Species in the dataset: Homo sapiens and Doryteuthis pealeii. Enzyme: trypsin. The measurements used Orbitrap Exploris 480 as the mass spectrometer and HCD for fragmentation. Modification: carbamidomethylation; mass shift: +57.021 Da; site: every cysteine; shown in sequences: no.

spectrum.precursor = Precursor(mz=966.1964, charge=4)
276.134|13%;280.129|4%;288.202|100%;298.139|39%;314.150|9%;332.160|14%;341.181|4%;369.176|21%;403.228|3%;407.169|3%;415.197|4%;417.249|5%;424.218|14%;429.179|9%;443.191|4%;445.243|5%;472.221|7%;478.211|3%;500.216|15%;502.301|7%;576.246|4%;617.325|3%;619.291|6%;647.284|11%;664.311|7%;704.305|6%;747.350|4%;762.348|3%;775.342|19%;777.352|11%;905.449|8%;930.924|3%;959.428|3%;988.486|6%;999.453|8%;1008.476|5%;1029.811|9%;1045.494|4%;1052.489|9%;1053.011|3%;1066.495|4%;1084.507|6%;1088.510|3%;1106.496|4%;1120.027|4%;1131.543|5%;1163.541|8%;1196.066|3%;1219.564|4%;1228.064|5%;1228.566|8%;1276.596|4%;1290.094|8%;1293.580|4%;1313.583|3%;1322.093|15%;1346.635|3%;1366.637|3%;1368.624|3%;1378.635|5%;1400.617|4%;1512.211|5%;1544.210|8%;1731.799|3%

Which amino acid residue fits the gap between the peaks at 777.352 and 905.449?
Taking the difference yields 128.097, in agreement with lysine (K), residue mass 128.095.

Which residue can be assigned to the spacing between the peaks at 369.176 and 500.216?
That is a gap of 131.040, so it matches methionine (M) (residue mass 131.040).

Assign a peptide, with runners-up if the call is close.
APEAMFQPSFLGMESAGIHETTYNSIM(+15.99)KCDVDIR
P(correct): 99%

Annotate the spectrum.
| m/z | ion |
|---|---|
| 288.20 | y2 |
| 403.23 | y3 |
| 502.30 | y4 |
| 617.33 | y5 |
| 777.35 | y6 |
| 905.45 | y7 |
| 1052.49 | y8 |
| 1366.64 | y11 |
| 1731.80 | y14 |
| 930.92 | y15++ |
| 999.45 | y16++ |
| 1084.51 | y18++ |
| 1120.03 | y19++ |
| 1163.54 | y20++ |
| 1228.06 | y21++ |
| 1293.58 | y22++ |
| 1322.09 | y23++ |
| 1378.64 | y24++ |
| 1544.21 | y27++ |
| 1029.81 | y27+++ |
| 298.14 | b3 |
| 369.18 | b4 |
| 500.22 | b5 |
| 647.28 | b6 |
| 775.34 | b7 |
| 959.43 | b9 |
| 1106.50 | b10 |
| 1276.60 | b12 |
| 988.49 | y8-CH4SO |
| 1131.54 | y20-CH4SO++ |
| 1196.07 | y21-CH4SO++ |
| 1290.09 | y23-CH4SO++ |
| 1313.58 | y23-NH3++ |
| 1346.64 | y24-CH4SO++ |
| 1512.21 | y27-CH4SO++ |
| 280.13 | b3-H2O |
| 341.18 | a4 |
| 472.22 | a5 |
| 619.29 | a6 |
| 747.35 | a7 |
| 276.13 | internal FQ |
| 314.15 | internal PSF-H2O |
| 332.16 | internal PSF |
| 429.18 | internal PEAM |
| 445.24 | internal PSFL |
| 478.21 | internal AMFQ |
| 576.25 | internal PEAMF |
| 704.31 | internal PEAMFQ |
| 1228.57 | y21++ isotope |

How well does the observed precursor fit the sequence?
+1.2 ppm, based on a calculated m/z of 966.1952.

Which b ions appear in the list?
b3, b4, b5, b6, b7, b9, b10 and b12.